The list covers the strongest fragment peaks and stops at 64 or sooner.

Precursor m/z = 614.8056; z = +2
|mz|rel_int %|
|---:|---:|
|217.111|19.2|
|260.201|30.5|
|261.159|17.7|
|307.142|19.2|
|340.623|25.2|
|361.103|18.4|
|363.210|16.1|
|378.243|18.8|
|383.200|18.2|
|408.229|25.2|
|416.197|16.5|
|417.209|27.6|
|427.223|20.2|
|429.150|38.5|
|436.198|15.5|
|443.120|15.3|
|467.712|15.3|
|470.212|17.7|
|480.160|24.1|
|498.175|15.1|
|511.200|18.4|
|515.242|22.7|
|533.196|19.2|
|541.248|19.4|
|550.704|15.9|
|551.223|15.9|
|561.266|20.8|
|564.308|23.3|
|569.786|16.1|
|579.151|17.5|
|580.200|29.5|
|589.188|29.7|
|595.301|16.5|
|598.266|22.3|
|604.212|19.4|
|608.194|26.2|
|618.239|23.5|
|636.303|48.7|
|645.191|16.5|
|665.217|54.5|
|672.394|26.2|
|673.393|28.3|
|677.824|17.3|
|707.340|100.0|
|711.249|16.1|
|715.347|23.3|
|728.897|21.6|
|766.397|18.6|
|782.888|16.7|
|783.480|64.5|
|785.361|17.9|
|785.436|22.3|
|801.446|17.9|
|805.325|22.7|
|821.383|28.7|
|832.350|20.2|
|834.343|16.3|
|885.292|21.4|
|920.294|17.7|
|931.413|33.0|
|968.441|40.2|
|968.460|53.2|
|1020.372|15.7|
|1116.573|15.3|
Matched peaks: 307.142 (y2), 636.303 (y5), 707.340 (y6), 821.383 (y7), 261.159 (b2), 408.229 (b3)
Potential peptides:
  FIFNATEVC[Carbamidomethyl]K (confident, 99%)
Modifications: carbamidomethylation on C9 | Elemental formula: C56H85N13O16S | Calculated monoisotopic mass: 1227.5958 Da | Bond coverage: 5 of 9 | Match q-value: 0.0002 | Precursor neutral mass: 1227.597 Da | Residues the ladder does not order: F1-I2, T6-V8, C9-K10

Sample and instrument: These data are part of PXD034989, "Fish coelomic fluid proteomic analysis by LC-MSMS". The proteins had been digested by trypsin. Instrument of acquisition: timsTOF Pro.